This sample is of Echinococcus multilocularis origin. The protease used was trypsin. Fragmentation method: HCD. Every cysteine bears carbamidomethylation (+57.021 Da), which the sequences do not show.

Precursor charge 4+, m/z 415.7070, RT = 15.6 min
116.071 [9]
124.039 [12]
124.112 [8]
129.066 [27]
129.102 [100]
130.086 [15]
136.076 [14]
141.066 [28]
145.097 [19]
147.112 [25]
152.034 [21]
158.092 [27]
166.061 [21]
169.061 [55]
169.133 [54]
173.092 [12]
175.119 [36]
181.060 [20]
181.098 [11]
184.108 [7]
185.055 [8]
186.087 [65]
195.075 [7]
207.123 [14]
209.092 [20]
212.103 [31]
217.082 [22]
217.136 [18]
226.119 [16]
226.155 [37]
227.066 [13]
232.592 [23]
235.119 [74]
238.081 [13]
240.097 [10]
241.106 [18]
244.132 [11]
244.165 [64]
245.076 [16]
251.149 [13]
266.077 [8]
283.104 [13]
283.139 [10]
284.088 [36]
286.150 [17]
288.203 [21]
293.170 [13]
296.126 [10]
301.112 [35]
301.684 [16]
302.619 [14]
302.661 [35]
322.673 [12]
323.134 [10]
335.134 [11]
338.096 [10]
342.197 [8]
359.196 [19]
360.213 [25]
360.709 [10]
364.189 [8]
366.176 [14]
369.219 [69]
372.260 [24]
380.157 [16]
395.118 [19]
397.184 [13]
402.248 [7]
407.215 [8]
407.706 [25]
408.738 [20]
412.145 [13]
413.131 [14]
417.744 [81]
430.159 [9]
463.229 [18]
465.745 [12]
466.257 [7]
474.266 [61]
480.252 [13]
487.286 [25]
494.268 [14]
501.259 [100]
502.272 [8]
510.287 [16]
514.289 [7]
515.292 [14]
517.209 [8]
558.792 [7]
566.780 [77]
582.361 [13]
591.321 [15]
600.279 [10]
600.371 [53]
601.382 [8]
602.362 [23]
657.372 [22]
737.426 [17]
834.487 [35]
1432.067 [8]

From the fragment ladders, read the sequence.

The neutral mass is 1658.799 Da for the 4+ precursor at m/z 415.7070.

y series, C-terminal residue first, counted from water plus a proton (19.018):
y1 147.112: +128.094 = K
y2 244.165: +97.053 = P
y3 372.260: +128.095 = K
y4 487.286: +115.026 = D
y5 600.371: +113.085 = L/I
y6 737.426: +137.055 = H
y7 834.487: +97.061 = P
The last y ion falls 825.32 short of MH+, which corresponds to an unassigned stretch

For the b series, read from the N-terminus and start from a proton (1.007):
b2 186.087: +185.080 = a gap, perhaps A + N, or G + Q
b3 301.112: +115.025 = D
b4 430.159: +129.047 = E

From b 430.159, y 834.487 and the neutral mass: 396.17 = an unassigned stretch

Partial sequence: (185.080 Da)DE(396.17 Da)PHLDKPK. Mass does not tell L from I, so L stands for either.

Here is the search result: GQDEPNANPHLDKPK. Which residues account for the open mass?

185.080: GQ, 185.080 by calculation
396.17: PNAN, 396.176 by calculation
Its calculated mass is 1658.801 Da, and the precursor gives 1658.799.

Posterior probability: 99%
Interpreted peaks:
| m/z | ion |
|---|---|
| 147.11 | y1 |
| 244.17 | y2 |
| 372.26 | y3 |
| 487.29 | y4 |
| 600.37 | y5 |
| 737.43 | y6 |
| 369.22 | y6 2+ |
| 834.49 | y7 |
| 417.74 | y7 2+ |
| 510.29 | y9 2+ |
| 186.09 | b2 |
| 301.11 | b3 |
| 430.16 | b4 |
| 129.10 | y1-H2O |
| 130.09 | y1-NH3 |
| 226.16 | y2-H2O |
| 582.36 | y5-H2O |
| 360.21 | y6-H2O 2+ |
| 360.71 | y6-NH3 2+ |
| 408.74 | y7-H2O 2+ |
| 466.26 | y8-NH3 2+ |
| 558.79 | y10-NH3 2+ |
| 169.06 | b2-NH3 |
| 283.10 | b3-H2O |
| 284.09 | b3-NH3 |
| 412.15 | b4-H2O |
| 413.13 | b4-NH3 |
| 158.09 | a2 |
| 283.14 | internal-PNA |
| 366.18 | internal-HLD |
| 397.18 | internal-PNAN |
| 463.23 | internal-PHLD |
| 494.27 | internal-HLDK |
| 591.32 | internal-PHLDK |